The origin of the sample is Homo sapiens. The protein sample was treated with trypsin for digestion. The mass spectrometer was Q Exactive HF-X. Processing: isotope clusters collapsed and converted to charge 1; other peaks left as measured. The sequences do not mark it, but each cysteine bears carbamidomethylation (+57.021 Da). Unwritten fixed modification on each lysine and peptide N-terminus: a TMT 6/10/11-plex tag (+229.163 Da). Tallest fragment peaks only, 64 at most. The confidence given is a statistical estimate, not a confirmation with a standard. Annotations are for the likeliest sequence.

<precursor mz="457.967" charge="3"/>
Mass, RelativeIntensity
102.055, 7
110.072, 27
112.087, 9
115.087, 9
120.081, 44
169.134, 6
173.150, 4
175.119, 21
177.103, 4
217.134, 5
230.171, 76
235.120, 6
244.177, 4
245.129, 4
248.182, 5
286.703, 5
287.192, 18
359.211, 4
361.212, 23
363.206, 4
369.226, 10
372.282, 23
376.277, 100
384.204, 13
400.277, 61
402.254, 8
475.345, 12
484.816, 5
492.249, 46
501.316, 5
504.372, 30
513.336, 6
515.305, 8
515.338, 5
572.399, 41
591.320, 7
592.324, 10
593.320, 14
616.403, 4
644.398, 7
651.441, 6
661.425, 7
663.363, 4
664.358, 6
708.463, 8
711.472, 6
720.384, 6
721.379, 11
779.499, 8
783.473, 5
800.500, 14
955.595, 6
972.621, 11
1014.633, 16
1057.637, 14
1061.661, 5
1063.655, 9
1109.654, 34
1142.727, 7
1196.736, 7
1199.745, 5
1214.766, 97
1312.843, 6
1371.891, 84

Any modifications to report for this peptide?
None.

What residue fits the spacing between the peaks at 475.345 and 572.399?
The observed gap, 97.054, agrees with the residue mass of proline (P), 97.053.

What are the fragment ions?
{"y(1)+": 376.277, "prec+": 1371.891, "cleaved tag": 230.171, "b(2)+": 400.277, "imm. F": 120.081, "y(3)+": 572.399, "a(2)+": 372.282, "b(1)+": 287.192, "b(5)+": 800.500, "y(2)+": 475.345, "y(6)+": 972.621, "imm. R-NH3": 112.087, "b(4)+": 644.398, "y(6)-NH3+": 955.595, "y(4)-NH3+": 711.472, "b(5)-NH3+": 783.473, "y(3)++": 286.703, "a(4)+": 616.403}

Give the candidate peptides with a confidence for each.
GIPFRPVK
Confidence: 0.99

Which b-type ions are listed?
b1, b2, b4 and b5.

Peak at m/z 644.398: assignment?
The peak at m/z 644.398 is the ion b(4)+, which here means the first 4 residues (GIPF), charge 1+.